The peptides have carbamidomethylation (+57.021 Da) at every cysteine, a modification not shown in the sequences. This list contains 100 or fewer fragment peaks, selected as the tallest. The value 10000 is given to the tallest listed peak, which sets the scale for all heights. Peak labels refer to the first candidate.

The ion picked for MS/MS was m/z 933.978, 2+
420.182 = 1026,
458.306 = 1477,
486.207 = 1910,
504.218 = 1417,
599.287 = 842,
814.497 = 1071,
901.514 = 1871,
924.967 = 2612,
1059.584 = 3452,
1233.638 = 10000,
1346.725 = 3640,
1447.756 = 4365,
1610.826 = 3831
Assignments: [(1233.638, "y11"), (1447.756, "y13"), (1610.826, "y14"), (1346.725, "y12"), (924.967, "parent-18^2"), (504.218, "b4-17"), (420.182, "b3")]
What it could be:
1. QQYTLCSASLQDIIAR | 90%
PTMs: only the fixed ones; Chemical formula: C79H131N23O27S; Calculated mass: 1865.9305 Da; Cleavages seen: 4 of 15

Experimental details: The sample was obtained from Arabidopsis thaliana. Digestion of the proteins employed trypsin. Measurements were performed with Q Exactive as the instrument.